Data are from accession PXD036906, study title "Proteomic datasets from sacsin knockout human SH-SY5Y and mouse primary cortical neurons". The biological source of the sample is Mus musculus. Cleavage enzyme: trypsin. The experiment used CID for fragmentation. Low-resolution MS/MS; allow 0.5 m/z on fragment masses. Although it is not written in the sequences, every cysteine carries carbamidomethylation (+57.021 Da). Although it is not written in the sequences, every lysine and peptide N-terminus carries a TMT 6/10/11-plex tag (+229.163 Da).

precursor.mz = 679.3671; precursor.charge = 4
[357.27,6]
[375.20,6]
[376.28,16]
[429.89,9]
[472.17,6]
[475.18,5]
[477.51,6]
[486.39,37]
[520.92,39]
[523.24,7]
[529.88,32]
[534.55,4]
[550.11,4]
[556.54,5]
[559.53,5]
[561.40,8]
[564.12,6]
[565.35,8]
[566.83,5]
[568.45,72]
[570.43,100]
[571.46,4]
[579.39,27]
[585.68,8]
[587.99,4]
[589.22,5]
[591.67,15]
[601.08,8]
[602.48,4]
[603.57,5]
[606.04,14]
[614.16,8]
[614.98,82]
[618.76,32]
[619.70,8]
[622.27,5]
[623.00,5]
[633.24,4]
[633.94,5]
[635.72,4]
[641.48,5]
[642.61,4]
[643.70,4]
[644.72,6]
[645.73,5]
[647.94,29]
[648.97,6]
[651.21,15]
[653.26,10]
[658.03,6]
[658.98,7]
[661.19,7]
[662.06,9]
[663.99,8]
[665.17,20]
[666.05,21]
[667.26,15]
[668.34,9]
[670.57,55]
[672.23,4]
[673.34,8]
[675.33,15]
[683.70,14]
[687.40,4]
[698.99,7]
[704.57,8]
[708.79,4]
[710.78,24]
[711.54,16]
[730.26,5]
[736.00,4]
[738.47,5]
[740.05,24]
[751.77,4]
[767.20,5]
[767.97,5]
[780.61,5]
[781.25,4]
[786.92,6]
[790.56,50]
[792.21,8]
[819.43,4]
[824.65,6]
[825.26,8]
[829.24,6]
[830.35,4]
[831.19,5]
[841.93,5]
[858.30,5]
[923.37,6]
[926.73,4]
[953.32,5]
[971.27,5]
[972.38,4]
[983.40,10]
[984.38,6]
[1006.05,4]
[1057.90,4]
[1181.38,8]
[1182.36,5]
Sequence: FQIGDYLDIAITPPNRAPPSSGR
P(correct): 0.90
Next best: n/a
Elemental formula: C119[13C]4H193N32[15N]O36
Theoretical neutral mass: 2713.4391 Da
Error: +0.1 ppm
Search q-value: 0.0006
Order not shown by the fragments: F1-A10, P13-R23
Explained peaks:
m/z 568.45: y11^2+
m/z 790.56: b5 or b12^2+
m/z 618.76: y12^2+ or b3
m/z 740.05: b11^2+
m/z 683.70: b10^2+